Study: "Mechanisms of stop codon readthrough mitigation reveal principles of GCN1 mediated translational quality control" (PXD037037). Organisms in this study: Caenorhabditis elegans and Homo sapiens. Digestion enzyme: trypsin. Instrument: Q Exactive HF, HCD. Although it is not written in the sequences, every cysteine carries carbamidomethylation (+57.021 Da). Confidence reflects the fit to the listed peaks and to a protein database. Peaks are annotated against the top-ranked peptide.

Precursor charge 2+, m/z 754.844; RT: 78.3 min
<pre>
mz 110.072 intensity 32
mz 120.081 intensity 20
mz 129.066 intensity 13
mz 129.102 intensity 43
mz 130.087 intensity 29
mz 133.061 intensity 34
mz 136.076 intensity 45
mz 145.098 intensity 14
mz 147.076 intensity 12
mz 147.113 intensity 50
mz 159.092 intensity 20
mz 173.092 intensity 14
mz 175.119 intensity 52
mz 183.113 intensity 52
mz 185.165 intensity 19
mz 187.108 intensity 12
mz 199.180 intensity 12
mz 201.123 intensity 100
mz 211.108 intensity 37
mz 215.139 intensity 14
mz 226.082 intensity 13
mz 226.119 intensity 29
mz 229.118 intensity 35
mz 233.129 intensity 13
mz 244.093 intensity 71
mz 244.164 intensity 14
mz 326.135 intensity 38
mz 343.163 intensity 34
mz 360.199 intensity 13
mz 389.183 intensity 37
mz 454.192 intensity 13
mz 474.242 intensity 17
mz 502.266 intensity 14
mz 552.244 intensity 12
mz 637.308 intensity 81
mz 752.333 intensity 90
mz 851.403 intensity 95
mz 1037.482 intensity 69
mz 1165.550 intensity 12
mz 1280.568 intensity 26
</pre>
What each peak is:
201.123 → a2
851.403 → y7
752.333 → y6
637.308 → y5
244.093 → int DQ
1037.482 → y8
175.119 → y1
136.076 → Imm-Y
326.135 → b3-H2O
211.108 → b2-H2O
229.118 → b2
343.163 → int VDQ
1280.568 → y10
159.092 → Imm-W
474.242 → y4
360.199 → y3
454.192 → b4-H2O
1165.550 → y9
Peptide: EVDQWVDYNNAR
Assignment confidence: confident
Modified residues: none | Elemental formula: C65H93N19O23 | Bonds covered: 9 of 11 | Protein's organism: Caenorhabditis elegans | Measured neutral mass: 1507.673 Da